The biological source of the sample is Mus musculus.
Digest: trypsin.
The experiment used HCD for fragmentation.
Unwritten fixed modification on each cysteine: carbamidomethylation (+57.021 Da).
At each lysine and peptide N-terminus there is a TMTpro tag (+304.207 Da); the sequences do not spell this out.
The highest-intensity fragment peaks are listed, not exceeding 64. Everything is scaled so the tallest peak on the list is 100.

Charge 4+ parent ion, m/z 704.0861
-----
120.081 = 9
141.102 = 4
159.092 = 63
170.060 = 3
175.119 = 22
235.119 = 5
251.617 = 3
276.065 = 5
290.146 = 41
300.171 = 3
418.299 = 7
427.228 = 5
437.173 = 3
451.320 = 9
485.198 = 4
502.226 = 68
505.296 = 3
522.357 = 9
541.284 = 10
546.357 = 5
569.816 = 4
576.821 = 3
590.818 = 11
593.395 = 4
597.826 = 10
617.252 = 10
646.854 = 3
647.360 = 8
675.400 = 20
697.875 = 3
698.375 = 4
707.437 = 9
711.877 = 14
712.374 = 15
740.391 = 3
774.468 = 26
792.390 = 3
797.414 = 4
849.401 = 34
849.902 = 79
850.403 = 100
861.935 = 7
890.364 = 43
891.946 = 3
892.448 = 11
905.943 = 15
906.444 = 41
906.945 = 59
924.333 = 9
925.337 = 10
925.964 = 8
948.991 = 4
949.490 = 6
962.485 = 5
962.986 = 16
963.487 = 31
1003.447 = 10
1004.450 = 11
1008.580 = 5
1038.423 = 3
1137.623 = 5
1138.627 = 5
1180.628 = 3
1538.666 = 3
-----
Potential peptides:
  LQEVPHEGPMCDLLWSDPDDR (confident, 99%)
Chemical formula: C115[13C]7H186N30[15N]2O40S2
Precursor error: +1.1 ppm
Bond coverage: 15 of 20
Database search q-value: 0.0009
Residues whose order the peaks leave open: P5-H6, P9-M10, C11-D12, W15-S16, P18-D19
Ions assigned: 159.092 is imm W, 175.119 is y(1), 235.119 is internal-PH, 251.617 is y(4)^2, 276.065 is internal-CD, 290.146 is y(2), 300.171 is internal-LW, 418.299 is b(1), 437.173 is y(7)-NH3^2, 485.198 is y(4)-NH3, 502.226 is y(4), 546.357 is b(2), 597.826 is b(8)^2, 617.252 is y(5), 675.400 is b(3), 711.877 is b(10)^2, 712.374 is b(10)^2 13C, 774.468 is b(4), 849.401 is b(12)^2, 890.364 is y(7), 905.943 is b(13)^2, 962.485 is b(14)^2, 1003.447 is y(8), 1004.450 is y(8) 13C, 1008.580 is b(6), 1137.623 is b(7), 1138.627 is b(7) 13C